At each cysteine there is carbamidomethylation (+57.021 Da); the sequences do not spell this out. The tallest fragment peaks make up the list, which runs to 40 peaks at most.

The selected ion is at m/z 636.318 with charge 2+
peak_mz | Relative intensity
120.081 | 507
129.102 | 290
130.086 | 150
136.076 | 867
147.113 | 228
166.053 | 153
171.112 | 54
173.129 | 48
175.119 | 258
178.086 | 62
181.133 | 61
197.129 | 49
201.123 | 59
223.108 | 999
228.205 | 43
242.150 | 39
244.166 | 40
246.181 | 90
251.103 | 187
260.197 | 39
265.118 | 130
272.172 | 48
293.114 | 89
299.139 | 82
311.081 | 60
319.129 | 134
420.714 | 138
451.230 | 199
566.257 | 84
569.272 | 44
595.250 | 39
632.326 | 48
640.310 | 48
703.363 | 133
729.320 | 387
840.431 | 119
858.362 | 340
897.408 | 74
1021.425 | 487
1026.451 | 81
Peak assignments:
ion	m/z
imm(F)	120.081
y1-18	129.102
y1	147.113
y1-17	130.086
y7(2+)	420.714
b2	319.129
y6	703.363
y2	246.181
b8	1026.451
b7	897.408
y5	632.326
b5	640.310
b4	569.272
Interpretation: (+42.01)-EFLHAQEEVK (0.80)

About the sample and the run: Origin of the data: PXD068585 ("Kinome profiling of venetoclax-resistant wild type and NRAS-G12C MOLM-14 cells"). Sample species: Homo sapiens. Sample details: strain: MOLM-14; material: cells; genotype: NRAS G12C; extract: multiplexed kinase inhibitor bead enrichment. Proteins were proteolysed with trypsin. Mass spectrometer: Q Exactive HF. Fragmentation method: HCD.